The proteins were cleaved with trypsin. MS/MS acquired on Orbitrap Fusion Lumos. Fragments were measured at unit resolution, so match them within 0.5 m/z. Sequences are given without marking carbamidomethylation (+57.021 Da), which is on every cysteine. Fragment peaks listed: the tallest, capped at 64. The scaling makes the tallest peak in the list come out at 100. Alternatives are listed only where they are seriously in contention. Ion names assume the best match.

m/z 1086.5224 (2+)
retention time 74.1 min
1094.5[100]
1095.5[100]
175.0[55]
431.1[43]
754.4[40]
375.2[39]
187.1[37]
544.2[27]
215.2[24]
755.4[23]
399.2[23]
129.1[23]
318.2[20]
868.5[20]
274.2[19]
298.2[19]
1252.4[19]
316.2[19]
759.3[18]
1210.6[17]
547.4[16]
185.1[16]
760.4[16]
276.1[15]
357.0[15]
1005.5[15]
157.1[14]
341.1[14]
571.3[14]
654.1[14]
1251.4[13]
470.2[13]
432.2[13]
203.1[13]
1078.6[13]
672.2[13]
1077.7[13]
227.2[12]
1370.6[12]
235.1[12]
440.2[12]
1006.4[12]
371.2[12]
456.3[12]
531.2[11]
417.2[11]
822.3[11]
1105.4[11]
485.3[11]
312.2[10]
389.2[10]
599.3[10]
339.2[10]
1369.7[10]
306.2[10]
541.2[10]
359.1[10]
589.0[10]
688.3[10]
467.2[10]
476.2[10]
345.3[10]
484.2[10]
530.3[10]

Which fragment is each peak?
m/z 175.0: y1 +R
m/z 312.2: y2 +H
m/z 484.2: y4 +TA
m/z 541.2: y5 +G
m/z 688.3: y6 +F
m/z 759.3: y7 +A
m/z 1005.5: y9 +MD
m/z 1251.4: y11 +FV
m/z 547.4: b5
m/z 822.3: b7 +CD
m/z 157.1: y1-18
m/z 467.2: y4-17
m/z 274.2: b2-18
m/z 345.3: b3-18
m/z 417.2: b4-17
m/z 530.3: b5-17
m/z 1077.7: prec-18^2

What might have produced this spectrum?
{"KYAALCDVFVMDAFGTAHR": "99%"}

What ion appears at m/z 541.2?
It is y5 at m/z 541.2: the last 5 residues (GTAHR), charge 1+.

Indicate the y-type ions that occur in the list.
y1, y2, y4, y5, y6, y7, y9 and y11.

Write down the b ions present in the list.
b5 and b7.

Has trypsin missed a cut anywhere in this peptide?
Yes: after K1 (1 in all).